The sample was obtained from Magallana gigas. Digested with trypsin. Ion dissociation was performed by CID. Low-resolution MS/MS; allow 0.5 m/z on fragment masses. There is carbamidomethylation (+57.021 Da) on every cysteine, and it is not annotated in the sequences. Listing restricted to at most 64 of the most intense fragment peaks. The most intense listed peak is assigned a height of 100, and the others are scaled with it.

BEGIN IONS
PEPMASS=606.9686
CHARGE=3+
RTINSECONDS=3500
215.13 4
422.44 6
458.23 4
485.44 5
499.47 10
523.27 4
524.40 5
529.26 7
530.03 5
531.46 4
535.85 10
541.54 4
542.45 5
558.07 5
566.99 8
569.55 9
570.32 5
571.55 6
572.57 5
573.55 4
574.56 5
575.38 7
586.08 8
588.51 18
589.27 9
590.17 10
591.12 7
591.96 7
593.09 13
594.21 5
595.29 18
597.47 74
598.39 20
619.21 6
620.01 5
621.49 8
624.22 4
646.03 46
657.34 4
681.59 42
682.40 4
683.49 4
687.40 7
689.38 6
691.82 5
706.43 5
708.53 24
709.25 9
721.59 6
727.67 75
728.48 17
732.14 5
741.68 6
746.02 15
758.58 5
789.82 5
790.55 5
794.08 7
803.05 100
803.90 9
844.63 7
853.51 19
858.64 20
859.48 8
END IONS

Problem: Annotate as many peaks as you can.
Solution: {"524.40": "y4", "646.03": "y12++", "681.59": "y13++ +A", "746.02": "y14++ +E", "803.05": "y15++ +N", "535.85": "y15+++", "853.51": "y16++ +T", "569.55": "y16+++", "215.13": "b2 +LT", "458.23": "b4 +NE", "529.26": "b5 +A"}

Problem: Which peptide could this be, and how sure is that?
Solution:
* LTNEAGTAESSAYLHVR (99%)